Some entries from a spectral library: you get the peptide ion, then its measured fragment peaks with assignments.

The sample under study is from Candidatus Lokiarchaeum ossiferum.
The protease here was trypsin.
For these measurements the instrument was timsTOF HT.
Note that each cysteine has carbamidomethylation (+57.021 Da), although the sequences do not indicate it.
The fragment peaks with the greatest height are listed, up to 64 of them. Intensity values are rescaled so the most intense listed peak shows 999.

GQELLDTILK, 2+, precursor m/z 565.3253
[242.183,78]
[243.132,73] = internal EL
[260.193,102]
[260.200,66] = y2
[272.131,85]
[315.125,143] = b3
[383.202,69]
[386.690,71]
[393.173,93]
[411.186,94] = b4-NH3
[423.278,95]
[426.235,77]
[428.212,71] = b4
[444.251,162]
[451.742,67]
[457.794,89]
[460.209,87]
[460.779,141]
[471.293,113]
[474.328,356] = y4
[484.202,110]
[496.275,64]
[510.257,98]
[537.328,70]
[538.320,104]
[545.326,90]
[547.802,131]
[547.812,81]
[547.831,68]
[548.299,159]
[548.807,160]
[554.244,65]
[554.286,103]
[555.276,65]
[556.326,107] = precursor-H2O++
[571.341,66] = y5-H2O
[572.296,78]
[589.359,706] = y5
[590.352,233]
[639.317,64]
[640.494,95]
[644.294,78]
[659.386,111]
[667.365,80]
[702.281,74]
[702.424,87]
[702.442,950] = y6
[703.416,73]
[735.411,127]
[765.404,74]
[782.421,69]
[790.384,234]
[799.467,69]
[815.523,999] = y7
[815.546,102]
[882.479,70]
[899.469,86]
[903.459,77]
[926.540,87]
[926.570,161] = y8-H2O
[944.540,164]
[944.566,911] = y8
[944.589,228]
[1017.550,105]
Confidence: 99%

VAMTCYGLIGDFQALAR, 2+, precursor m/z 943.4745
[285.128,37]
[361.196,47]
[403.196,48] = b4
[421.155,36]
[432.188,38]
[452.250,35]
[465.298,37]
[545.223,43] = b5-H2O
[556.191,36] = internal MTCY
[558.341,54] = y5
[563.232,113] = b5
[595.252,81]
[596.263,37]
[601.304,34]
[607.284,36]
[608.814,55]
[672.847,47]
[699.297,56]
[708.346,40]
[726.291,132] = b6
[728.346,67]
[730.359,54]
[766.297,44]
[781.433,44]
[783.316,43] = b7
[784.376,35] = y14-NH3++
[792.906,37] = y14++
[793.390,50]
[793.896,77]
[794.424,39]
[797.321,112]
[819.707,36]
[820.429,140] = y7
[839.957,64]
[839.979,65]
[840.383,34]
[841.379,39]
[849.435,41]
[858.418,55] = y15++
[877.418,38]
[877.457,999] = y8
[880.443,71]
[896.401,243] = b8
[896.421,39]
[898.408,60]
[910.416,38]
[922.456,55]
[932.502,35]
[934.465,42] = precursor-H2O++
[945.997,210]
[961.478,51]
[962.920,57]
[990.533,471] = y9
[1008.889,36]
[1009.483,364] = b9
[1010.511,41]
[1071.562,42]
[1105.593,36]
[1105.793,60]
[1145.079,44]
[1160.653,182] = y11
[1242.694,57]
[1309.089,35]
[1323.705,40] = y12
Confidence: 99%

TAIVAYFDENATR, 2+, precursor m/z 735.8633
[252.107,40]
[284.193,70]
[286.174,189] = b3
[291.086,44]
[325.190,41]
[355.235,42] = internal AIVA
[385.243,121] = b4
[429.277,68]
[456.279,128] = b5
[461.246,60] = y4
[508.227,42] = y8++
[508.730,47] = y8++ isotope
[538.256,37]
[561.257,39]
[574.325,50]
[590.297,43] = y5
[590.960,42]
[593.768,39]
[604.298,40]
[619.346,136] = b6
[623.087,38]
[628.292,84]
[628.305,47]
[649.818,75] = y11++
[651.846,41]
[656.362,40]
[662.775,49]
[669.825,40]
[681.826,46]
[689.339,96]
[701.338,38]
[705.302,46]
[705.320,250] = y6
[713.394,45]
[713.886,61]
[732.350,38]
[733.114,45]
[738.366,40]
[768.278,39]
[779.389,60]
[781.404,46]
[788.879,38]
[788.893,96]
[804.885,37]
[804.901,39]
[827.415,45]
[834.371,62] = y7-H2O
[852.383,547] = y7
[852.406,66]
[853.921,61]
[869.917,71]
[888.195,47]
[916.914,43]
[934.442,72]
[953.463,38]
[969.461,50]
[1015.428,57]
[1015.449,769] = y8
[1017.439,120]
[1017.469,59]
[1040.474,50]
[1069.475,67] = y9-NH3
[1086.481,999] = y9
[1185.553,536] = y10
Confidence: 99%